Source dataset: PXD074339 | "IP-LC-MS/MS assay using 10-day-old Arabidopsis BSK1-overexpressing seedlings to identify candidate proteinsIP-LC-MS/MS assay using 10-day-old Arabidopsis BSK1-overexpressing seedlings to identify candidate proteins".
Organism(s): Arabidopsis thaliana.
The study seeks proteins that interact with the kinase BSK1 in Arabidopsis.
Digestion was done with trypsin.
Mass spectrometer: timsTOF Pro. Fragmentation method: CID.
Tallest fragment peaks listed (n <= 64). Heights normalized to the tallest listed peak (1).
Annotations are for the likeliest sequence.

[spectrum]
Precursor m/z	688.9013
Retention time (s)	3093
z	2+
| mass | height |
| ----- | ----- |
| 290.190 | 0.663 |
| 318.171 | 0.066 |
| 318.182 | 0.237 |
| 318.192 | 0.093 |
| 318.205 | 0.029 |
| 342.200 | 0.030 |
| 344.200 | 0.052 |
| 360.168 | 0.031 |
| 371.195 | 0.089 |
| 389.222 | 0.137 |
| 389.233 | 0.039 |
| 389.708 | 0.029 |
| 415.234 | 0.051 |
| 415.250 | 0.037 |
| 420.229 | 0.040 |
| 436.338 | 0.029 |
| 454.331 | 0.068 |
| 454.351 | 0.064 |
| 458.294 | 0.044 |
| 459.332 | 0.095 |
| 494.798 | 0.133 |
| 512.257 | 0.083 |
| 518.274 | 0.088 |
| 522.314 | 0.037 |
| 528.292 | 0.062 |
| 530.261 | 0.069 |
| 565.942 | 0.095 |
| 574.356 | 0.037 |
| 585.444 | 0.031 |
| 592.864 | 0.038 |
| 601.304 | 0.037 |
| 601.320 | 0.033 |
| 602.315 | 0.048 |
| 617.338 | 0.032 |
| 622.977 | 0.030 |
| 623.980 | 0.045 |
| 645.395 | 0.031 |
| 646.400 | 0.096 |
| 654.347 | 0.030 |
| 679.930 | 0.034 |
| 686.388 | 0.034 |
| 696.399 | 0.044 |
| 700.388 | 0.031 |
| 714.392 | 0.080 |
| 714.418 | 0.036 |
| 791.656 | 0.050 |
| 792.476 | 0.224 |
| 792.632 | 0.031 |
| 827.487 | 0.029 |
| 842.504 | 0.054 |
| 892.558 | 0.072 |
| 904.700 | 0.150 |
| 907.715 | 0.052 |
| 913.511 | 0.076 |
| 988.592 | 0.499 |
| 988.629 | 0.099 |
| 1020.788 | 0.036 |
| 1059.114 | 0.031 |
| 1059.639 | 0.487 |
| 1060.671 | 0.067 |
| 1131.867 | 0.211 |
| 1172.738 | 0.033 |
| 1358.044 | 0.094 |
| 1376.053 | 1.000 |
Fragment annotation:
y4: 459.332
y5 +D: 574.356
y6 +A: 645.395
y7 +F: 792.476
y9 +PV: 988.592
y9++: 494.798
y10 +A: 1059.639
b2 +(+57.02)-FI: 318.182
b3 +A: 389.222
b6-H2O: 714.392
a2: 290.190
internal PVF: 344.200
internal ADLA: 371.195
internal APVF: 415.234
internal PVFAD: 530.261
Peptide: (+57.02)-FIAPVFADLAKK 0.60
Neutral mass: 1375.788 Da